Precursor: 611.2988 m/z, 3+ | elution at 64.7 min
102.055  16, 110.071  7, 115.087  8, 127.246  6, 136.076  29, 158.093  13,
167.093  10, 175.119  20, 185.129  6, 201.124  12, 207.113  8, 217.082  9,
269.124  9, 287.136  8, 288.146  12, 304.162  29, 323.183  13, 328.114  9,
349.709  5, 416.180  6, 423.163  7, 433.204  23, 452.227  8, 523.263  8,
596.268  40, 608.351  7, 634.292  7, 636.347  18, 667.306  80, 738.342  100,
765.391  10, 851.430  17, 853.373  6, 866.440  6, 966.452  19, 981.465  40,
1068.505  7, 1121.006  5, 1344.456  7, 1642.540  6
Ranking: {"[Carbamidomethyl]-KHEAIETDIAAYEER": "75%", "something unlisted": "25%"}
Ion assignments: 102.055 is immonium E | 110.071 is immonium H | 136.076 is immonium Y | 158.093 is y1-NH3 | 175.119 is y1 | 185.129 is int. AI | 217.082 is int. TD | 287.136 is y2-NH3 | 304.162 is y2 | 323.183 is b2 | 416.180 is y3-NH3 | 433.204 is y3 | 452.227 is b3 | 523.263 is b4 | 596.268 is y4 | 608.351 is a5 | 636.347 is b5 | 667.306 is y5 | 738.342 is y6 | 765.391 is b6 | 851.430 is y7 | 866.440 is b7 | 966.452 is y8 | 981.465 is b8

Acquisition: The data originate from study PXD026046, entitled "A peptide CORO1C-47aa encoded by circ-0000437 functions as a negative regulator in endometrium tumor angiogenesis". Organism of origin: Homo sapiens. Proteins were proteolysed with trypsin. Instrument used: LTQ Orbitrap Elite. Fragmentation used: HCD.